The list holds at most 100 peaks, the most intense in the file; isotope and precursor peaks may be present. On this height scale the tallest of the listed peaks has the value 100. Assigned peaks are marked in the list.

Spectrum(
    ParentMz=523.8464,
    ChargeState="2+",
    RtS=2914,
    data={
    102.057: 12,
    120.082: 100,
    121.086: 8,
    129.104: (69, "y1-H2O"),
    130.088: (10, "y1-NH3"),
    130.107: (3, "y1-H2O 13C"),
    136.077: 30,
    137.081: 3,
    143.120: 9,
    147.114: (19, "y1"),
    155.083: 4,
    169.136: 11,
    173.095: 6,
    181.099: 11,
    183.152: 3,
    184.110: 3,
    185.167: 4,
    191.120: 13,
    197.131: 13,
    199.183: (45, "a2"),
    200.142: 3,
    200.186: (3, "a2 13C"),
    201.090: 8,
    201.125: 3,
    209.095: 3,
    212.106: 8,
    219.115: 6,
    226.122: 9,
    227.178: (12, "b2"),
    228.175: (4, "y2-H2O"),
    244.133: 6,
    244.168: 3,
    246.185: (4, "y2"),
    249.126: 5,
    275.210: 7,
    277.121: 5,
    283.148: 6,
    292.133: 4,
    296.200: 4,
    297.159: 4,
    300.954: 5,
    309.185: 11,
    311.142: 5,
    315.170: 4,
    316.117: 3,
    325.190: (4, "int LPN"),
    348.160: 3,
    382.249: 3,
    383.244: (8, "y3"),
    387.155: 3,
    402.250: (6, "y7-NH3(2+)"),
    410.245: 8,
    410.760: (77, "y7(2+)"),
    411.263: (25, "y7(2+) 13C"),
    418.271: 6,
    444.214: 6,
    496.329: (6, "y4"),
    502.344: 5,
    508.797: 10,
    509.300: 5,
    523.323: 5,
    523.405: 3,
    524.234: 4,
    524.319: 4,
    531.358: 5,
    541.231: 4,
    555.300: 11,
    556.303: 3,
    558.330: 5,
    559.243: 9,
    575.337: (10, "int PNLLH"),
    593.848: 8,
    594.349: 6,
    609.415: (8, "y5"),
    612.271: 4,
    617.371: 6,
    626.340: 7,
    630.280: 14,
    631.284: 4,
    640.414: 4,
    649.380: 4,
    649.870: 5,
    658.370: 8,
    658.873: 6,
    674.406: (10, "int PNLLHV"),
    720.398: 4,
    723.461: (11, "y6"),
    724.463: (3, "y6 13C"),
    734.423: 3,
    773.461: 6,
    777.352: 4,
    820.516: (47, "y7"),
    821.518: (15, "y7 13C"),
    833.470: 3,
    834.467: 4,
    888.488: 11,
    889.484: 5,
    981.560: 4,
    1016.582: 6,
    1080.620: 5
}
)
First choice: LLPNLLHVK
Match confidence: almost certain, 99%
PTMs: none; Chemical formula: C50H87N13O11; Monoisotopic mass: 1045.6648 Da; Error: +12.8 ppm; Share of listed intensity explained: 41%; Backbone bonds with an ion: 7 of 8; Protein: UDP-N-acetylmuramoylalanine--D-glutamate ligase (murD, A0AB35FYL0); Residues whose order the peaks leave open: none

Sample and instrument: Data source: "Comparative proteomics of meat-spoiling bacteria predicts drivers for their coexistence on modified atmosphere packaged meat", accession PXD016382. Recorded for this sample: material: bacterial cells; medium: meat simulation medium; time: exponential growth phase. Enzyme: trypsin. Measured on Q Exactive HF-X (HCD).